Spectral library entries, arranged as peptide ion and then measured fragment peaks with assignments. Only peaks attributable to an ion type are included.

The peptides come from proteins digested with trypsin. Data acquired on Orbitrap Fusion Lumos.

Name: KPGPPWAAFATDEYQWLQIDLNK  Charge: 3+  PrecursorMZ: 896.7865
[
101.070 0.15 "immonium Q"
120.080 0.36 "immonium F"
129.102 0.71 "y1-H2O"
136.075 0.76 "immonium Y"
155.081 0.14 "internal PG"
159.091 0.52 "immonium W"
217.081 0.17 "internal TD"
219.113 0.13 "internal AF"
226.155 0.17 "b2"
242.150 0.26 "internal LQ"
244.129 0.17 "y2-NH3"
261.155 0.56 "y2"
292.129 0.31 "internal YQ"
346.125 0.20 "internal TDE"
374.240 0.39 "y3"
428.229 0.21 "internal QWL"
489.267 1.00 "y4"
535.264 0.20 "internal PGPPW"
602.347 0.44 "y5"
606.302 0.27 "internal PGPPWA"
620.310 0.18 "b12++"
713.381 0.29 "y6-NH3"
730.408 0.68 "y6"
734.397 0.24 "b7"
805.440 0.50 "b8"
824.407 0.14 "y13-H2O++"
843.492 1.00 "y7"
952.501 0.58 "b9"
995.539 0.13 "a10"
1023.534 0.48 "b10"
1029.565 0.95 "y8"
1124.581 0.15 "b11"
1140.608 0.16 "y9-NH3"
1239.611 0.28 "b12"
1368.651 0.53 "b13"
]
How sure: almost certain

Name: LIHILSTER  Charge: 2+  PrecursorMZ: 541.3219
[
110.071 0.28 "immonium H"
175.119 0.07 "y1"
199.180 0.10 "a2"
223.155 0.17 "internal IH-CO"
227.174 0.02 "b2"
251.150 0.18 "internal IH"
346.223 0.07 "b3-H2O"
364.233 0.31 "b3"
405.206 0.02 "y3"
419.232 0.01 "y7-H2O++"
449.322 0.01 "a4"
477.316 0.05 "b4"
492.239 0.12 "y4"
588.299 0.01 "y5-NH3"
605.324 0.61 "y5"
718.408 0.54 "y6"
855.466 1.00 "y7"
968.549 0.06 "y8"
1081.634 0.12 "precursor"
]
How sure: almost certain